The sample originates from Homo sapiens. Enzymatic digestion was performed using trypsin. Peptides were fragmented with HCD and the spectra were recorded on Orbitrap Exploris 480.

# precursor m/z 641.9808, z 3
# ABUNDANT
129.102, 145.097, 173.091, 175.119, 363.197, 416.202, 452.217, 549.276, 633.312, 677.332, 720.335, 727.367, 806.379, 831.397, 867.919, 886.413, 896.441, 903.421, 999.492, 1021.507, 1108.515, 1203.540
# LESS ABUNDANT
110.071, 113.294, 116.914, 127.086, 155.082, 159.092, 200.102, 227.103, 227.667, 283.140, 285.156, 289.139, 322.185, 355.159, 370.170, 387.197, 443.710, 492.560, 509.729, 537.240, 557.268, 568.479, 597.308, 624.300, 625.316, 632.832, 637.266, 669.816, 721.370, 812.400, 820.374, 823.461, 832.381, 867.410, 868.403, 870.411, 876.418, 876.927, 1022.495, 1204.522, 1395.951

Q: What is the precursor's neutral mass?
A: In daltons, 1922.921, from (m/z − 1.00728) × 3.

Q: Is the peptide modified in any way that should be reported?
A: No, nothing to report.

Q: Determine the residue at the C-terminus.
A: R (arginine).

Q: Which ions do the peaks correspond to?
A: {"175.12": "y1", "363.20": "y3", "549.28": "y4", "677.33": "y5", "806.38": "y6", "903.42": "y7", "452.22": "y7^2+", "509.73": "y8^2+", "1203.54": "y10", "720.34": "y12^2+", "812.40": "y14^2+", "876.42": "y15^2+", "173.09": "b2", "1021.51": "b10", "624.30": "b12^2+", "886.41": "y7-NH3", "443.71": "y7-NH3^2+", "867.41": "y15-H2O^2+", "867.92": "y15-NH3^2+", "155.08": "b2-H2O", "283.14": "b3-H2O", "355.16": "b4-NH3", "145.10": "a2", "200.10": "int. QA", "227.10": "int. PE", "285.16": "int. VGQ", "322.19": "int. AIH", "110.07": "immonium H", "159.09": "immonium W"}

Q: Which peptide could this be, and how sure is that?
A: {"ATQAIHVGQDPEQWTSR": 0.99}

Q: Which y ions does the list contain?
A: y1, y3, y4, y5, y6, y7, y8, y10, y12, y14 and y15.